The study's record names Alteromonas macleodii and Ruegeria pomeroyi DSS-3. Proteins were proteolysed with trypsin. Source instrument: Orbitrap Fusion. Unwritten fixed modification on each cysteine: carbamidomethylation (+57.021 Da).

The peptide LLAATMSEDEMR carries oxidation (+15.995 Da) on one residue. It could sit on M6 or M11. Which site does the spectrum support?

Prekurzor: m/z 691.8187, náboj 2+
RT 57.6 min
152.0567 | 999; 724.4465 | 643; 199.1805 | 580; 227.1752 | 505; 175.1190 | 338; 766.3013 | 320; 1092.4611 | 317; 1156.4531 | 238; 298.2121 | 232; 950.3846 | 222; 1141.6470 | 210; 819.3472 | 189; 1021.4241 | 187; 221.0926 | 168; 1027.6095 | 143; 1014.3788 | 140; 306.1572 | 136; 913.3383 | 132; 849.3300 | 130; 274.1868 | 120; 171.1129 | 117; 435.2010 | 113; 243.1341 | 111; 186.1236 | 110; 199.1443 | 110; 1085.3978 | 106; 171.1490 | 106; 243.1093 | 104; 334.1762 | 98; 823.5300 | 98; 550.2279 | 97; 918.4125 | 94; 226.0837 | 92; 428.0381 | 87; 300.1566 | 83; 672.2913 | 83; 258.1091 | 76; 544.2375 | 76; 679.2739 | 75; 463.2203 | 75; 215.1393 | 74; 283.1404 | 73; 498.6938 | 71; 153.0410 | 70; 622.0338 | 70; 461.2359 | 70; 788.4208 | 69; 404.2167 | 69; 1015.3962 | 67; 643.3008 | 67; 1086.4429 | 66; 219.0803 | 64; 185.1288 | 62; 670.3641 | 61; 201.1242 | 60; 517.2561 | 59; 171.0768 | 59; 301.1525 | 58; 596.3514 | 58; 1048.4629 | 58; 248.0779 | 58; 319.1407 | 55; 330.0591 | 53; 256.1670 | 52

A fit to y2 at 306.1572, y3 at 435.2010 and y6 at 766.3013 is obtained with M6 and not with M11. Site assignment: M6 (LLAATM[Oxidation]SEDEMR).

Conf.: very strong
Fragment assignments:
  175.12 y1
  306.16 y2
  435.20 y3
  550.23 y4
  679.27 y5
  766.30 y6
  913.34 y7
  1014.38 y8
  1156.45 y10
  227.18 b2
  298.21 b3
  950.38 y8-CH4SO
  498.69 y8-H2O^2
  1021.42 y9-CH4SO
  1092.46 y10-CH4SO
  199.18 a2
  256.17 int(LAA)